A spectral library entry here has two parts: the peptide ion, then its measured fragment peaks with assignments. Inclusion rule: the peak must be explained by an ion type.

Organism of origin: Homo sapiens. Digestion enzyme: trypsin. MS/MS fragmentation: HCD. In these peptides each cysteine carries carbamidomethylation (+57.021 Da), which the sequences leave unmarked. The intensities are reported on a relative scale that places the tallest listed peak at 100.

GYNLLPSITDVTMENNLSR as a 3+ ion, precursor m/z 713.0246
104.0532	25	immonium M
136.0758	65	immonium Y
157.0972	25	internal-PS-28
167.0815	29	internal-PS-18
173.1282	12	internal-SI-28
175.1190	33	y1
185.0922	50	internal-PS
193.0973	63	a2
200.1391	25	internal-NL-28
201.1239	13	internal-SI
205.1004	12	internal-TM-28
215.1388	13	internal-IT
221.0924	35	b2
228.1346	20	internal-NL
233.0952	9	internal-TM
262.1502	20	y2
278.1142	12	internal-YN
280.1654	24	internal-LPS-18
298.1768	20	internal-LPS
307.1405	13	a3
316.1514	9	internal-TDV
335.1349	100	b3
341.2192	11	internal-NLL
420.2242	27	a4
448.2192	48	b4
489.2795	13	y4
514.2512	45	internal-PSITD
533.3076	13	a5
544.2775	13	b5-17
561.3063	18	b5
603.3221	55	y5
732.3631	73	y6
788.8870	10	y14^2+
863.4042	63	y7
947.4271	9	y8-17
964.4506	98	y8
1063.5205	27	y9
1178.5519	30	y10
1279.5956	42	y11
Confidence in the match: high

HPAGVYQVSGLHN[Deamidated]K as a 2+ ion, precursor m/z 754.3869
110.0712	62	immonium H
129.1023	4	y1-18
136.0759	4	immonium Y
141.1025	9	internal-PA-28
147.1131	5	y1
169.0974	9	internal-PA
226.1189	19	internal-PAG
228.1346	3	internal-QV
235.1192	100	b2
251.1507	3	internal-LH
253.0934	19	internal-HN[Deamidated]
262.1400	19	y2
288.1458	60	b3-18
292.1296	4	internal-YQ
306.1564	5	b3
308.1722	3	internal-GLH
325.1873	15	internal-PAGV
363.1776	4	b4
381.1881	9	y3-18
391.1980	4	internal-VYQ
395.2031	4	internal-SGLH
399.1988	40	y3
444.2339	4	b5-18
462.2454	4	b5
488.2509	3	internal-PAGVY
512.2820	5	y4
569.3073	9	y5
614.8168	4	b12-18^2+
616.3092	4	internal-PAGVYQ
656.3375	18	y6
672.3290	10	b13-18^2+
681.3323	7	b13^2+
685.8571	10	y13^2+
735.3578	4	b7-18
745.3815	41	p-18^2+
834.4253	4	b8-18
866.4374	5	y8-17
883.4638	7	y8
978.4808	9	b10-18
996.4908	5	b10
1046.5278	25	y9
1081.5801	4	a11
1091.5638	18	b11-18
1109.5737	12	b11
1145.5901	5	y10
1184.6062	3	y11-18
1202.6165	30	y11
1255.6371	3	y12-18
1273.6545	28	y12
1352.6993	3	y13-18
1370.7078	24	y13
Confidence in the match: high

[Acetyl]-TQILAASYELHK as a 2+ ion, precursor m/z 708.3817
101.0704	8	immonium Q
116.0707	8	a1
129.1021	8	y1-18
136.0757	7	immonium Y
143.0828	8	internal-AA
147.1134	5	y1
157.1335	12	internal-LA-28
185.1288	20	internal-LA
230.1122	8	internal-AAS
242.1478	5	internal-QI
244.1297	14	a2
254.1134	30	b2-18
272.1237	100	b2
284.1710	14	y2
367.1986	15	b3-18
385.2078	43	b3
397.2536	8	y3
498.2953	8	b4
689.3597	8	y5
699.3716	7	p-18^2+
847.4266	34	y7
918.4678	71	y8
1031.5509	80	y9
1144.6329	41	y10
Confidence in the match: high

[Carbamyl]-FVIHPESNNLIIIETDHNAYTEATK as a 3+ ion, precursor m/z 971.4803
191.0815	26	b1
290.1498	53	b2
403.2339	21	b3
540.2928	46	b4
549.2977	18	y5
597.8005	16	b10^2+
803.3866	16	y14^2+
837.4081	18	y22^3+
897.4392	27	y8
965.7975	16	p-17^3+
1034.4858	17	y9
1081.5093	25	b9
1178.5520	25	y21-17^2+
1187.0853	100	y21^2+
1194.5861	32	b10
1247.1028	17	y22-17^2+
1250.5826	27	y11
1307.6718	19	b11
1379.6188	27	y12
1492.6870	27	y13
1605.7767	33	y14
Confidence in the match: high